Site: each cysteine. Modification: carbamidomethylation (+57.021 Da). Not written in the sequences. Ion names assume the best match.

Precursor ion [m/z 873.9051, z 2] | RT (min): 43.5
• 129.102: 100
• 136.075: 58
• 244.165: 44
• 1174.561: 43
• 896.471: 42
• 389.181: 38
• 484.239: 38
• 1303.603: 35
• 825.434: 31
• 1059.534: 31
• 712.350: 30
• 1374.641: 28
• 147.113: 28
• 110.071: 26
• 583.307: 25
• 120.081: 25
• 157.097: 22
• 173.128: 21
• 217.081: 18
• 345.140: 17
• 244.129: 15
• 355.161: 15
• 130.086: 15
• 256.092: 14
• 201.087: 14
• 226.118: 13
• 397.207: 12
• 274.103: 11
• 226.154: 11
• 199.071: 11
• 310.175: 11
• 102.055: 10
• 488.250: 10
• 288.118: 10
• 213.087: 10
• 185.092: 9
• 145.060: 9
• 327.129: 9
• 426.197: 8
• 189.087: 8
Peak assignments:
102.055 imm(E)
129.102 a2
130.086 y1-NH3
136.075 imm(Y)
145.060 int GS
147.113 y1
157.097 b2
189.087 int SE-CO
199.071 int SE-H2O
201.087 int EA
217.081 int SE
226.118 b3-H2O
244.129 b3
256.092 int GSE-H2O
274.103 int GSE
288.118 int SEA
310.175 y2
345.140 int GSEA
355.161 b4-H2O
397.207 y3
426.197 b5-H2O
484.239 y4
583.307 y5
712.350 y6
825.434 y7
896.471 y8
1059.534 y9
1174.561 y10
1303.603 y11
1374.641 y12
Best match: VGSEAEDYALEVSSYK, probability 99%
Modified residues: none
Molecular formula: C76H115N17O30
Calculated mass: 1745.7996 Da
Precursor error: -2.2 ppm
Explained intensity: 78%

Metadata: Enzyme used for proteolysis: trypsin. Mass spectrometer: Q Exactive HF-X.